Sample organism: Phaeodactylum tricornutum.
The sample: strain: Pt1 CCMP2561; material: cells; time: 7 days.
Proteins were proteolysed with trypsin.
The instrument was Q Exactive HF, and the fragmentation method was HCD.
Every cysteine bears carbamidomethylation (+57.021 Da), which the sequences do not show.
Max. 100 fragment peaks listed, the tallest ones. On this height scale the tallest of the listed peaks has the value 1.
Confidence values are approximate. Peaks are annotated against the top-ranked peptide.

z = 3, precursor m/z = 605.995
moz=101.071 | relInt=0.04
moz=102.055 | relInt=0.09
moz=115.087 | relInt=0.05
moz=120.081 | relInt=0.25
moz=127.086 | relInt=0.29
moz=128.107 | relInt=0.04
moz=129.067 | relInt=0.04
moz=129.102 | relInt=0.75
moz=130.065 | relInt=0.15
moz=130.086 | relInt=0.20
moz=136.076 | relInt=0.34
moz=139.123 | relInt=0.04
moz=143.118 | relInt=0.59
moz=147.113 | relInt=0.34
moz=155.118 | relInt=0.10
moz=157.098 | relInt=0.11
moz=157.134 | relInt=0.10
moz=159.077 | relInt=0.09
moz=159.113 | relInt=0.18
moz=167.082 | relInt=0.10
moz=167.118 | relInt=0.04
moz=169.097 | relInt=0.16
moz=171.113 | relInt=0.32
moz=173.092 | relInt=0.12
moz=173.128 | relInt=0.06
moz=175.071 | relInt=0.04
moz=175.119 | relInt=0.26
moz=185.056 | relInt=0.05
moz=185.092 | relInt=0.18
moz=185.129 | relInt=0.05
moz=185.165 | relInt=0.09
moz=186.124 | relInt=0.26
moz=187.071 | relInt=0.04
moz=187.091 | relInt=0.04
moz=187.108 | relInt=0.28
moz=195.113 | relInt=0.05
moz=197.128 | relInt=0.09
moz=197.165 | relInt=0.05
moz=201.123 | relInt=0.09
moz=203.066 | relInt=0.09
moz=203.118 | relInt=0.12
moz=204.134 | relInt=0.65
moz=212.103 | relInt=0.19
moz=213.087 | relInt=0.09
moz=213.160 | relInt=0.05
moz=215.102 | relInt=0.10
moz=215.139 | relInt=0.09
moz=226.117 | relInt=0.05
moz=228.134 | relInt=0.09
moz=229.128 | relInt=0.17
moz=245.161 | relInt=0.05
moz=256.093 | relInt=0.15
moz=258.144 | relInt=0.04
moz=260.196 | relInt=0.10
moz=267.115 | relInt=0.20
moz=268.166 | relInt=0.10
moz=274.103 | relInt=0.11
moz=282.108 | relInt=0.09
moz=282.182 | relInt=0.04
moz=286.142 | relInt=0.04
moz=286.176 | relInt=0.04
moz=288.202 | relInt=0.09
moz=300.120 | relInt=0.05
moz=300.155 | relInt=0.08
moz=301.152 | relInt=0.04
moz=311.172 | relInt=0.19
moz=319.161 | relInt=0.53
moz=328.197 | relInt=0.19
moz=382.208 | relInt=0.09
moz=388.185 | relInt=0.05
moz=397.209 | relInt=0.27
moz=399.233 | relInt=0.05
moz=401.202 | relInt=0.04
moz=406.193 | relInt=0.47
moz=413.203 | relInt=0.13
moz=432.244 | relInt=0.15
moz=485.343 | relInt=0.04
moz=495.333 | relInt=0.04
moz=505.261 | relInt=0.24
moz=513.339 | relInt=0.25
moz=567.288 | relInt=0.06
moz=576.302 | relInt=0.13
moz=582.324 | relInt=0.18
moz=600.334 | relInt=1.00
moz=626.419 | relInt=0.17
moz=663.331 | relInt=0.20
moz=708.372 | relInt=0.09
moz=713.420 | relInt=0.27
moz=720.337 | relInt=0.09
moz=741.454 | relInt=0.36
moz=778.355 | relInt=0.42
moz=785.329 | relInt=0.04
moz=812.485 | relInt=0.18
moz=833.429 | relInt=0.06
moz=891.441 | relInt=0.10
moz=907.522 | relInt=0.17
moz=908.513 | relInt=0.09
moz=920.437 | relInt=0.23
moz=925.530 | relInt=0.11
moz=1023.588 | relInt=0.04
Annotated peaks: 147.113 y1 +K, 204.134 y2 +G, 319.161 y3 +D, 406.193 y4 +S, 505.261 y5 +V, 576.302 y6 +A, 663.331 y7 +S, 778.355 y8 +D, 891.441 y9 +I, 513.339 b5, 626.419 b6 +I, 741.454 b7 +D, 925.530 b9 +PS, 129.102 y1-H2O, 130.086 y1-NH3, 186.124 y2-H2O, 187.108 y2-NH3, 301.152 y3-H2O, 388.185 y4-H2O, 495.333 b5-H2O, 907.522 b9-H2O, 908.513 b9-NH3, 485.343 a5, 256.093 int(DSA-H2O), 258.144 int(SAV), 268.166 int(LTA-H2O), 274.103 int(DSA), 282.108 int(DPS-H2O), 286.176 int(LTA), 300.120 int(DPS), 300.155 int(AID), 397.209 int(AIDP), 401.202 int(TAID), 413.203 int(IDPS)
First choice: KVLTAIDPSIDSAVSDGK 99%
PTMs: none
Chemical formula: C78H134N20O29
Theoretical neutral mass: 1814.9626 Da
Matched intensity: 44%
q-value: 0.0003
From protein: NAD(P)-binding domain-containing protein (PHATRDRAFT_26382, B7FVE3)
Protein positions: 243-260
Protein's organism: Phaeodactylum tricornutum
Order not shown by the fragments: K1-A5, P8-S9